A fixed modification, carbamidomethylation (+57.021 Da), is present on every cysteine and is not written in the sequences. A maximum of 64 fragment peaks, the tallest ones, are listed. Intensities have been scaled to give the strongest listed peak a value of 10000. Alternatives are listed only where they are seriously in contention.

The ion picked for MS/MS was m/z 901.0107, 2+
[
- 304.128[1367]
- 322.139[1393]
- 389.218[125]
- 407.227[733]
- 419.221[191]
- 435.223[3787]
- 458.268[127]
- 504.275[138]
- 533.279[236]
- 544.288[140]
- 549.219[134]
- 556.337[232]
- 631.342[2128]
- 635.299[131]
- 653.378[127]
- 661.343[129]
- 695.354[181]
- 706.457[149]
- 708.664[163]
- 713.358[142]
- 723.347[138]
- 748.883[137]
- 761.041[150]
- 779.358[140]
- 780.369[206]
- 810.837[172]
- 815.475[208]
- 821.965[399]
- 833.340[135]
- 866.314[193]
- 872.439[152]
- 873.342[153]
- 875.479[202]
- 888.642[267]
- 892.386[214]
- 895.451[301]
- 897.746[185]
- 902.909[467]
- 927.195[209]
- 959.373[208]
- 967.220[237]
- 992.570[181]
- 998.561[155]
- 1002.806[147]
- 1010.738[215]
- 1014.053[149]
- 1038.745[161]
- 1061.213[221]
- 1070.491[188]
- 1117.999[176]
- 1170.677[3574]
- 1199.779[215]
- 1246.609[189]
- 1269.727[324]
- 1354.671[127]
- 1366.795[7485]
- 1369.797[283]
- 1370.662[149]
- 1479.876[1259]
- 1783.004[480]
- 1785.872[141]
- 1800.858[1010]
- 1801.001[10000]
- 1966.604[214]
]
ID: GTYIPVPVVK[+86.0368]ELQSGK (prob. 0.70) / GTYIPVPVVKELQSGK[+86.0368] (prob. 0.15)
Localization is not certain.
Protein: Coagulation factor XIII A chain (F13a1, Q8BH61)
Protein positions: 115-130
Observed mass: 1800.007 Da
Peak identities under the best match:
  419.221 y4
  661.343 y6
  875.479 y7
  1170.677 y10
  1366.795 y12
  1479.876 y13
  821.965 y14^2
  322.139 b3
  435.223 b4
  631.342 b6
  1269.727 b11
  304.128 b3-H2O
  407.227 a4
  1801.001 precursor
  556.337 internal-VK[+86.0368]EL

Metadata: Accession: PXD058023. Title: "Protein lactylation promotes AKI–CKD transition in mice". Source organism: Mus musculus. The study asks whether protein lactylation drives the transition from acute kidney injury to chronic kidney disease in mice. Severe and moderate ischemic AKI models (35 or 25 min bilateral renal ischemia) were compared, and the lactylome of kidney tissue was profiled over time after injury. The digestion used trypsin. The mass spectrometer used for acquisition was timsTOF Pro. Where isotope peaks gave a fragment's charge, it was converted to its singly charged m/z.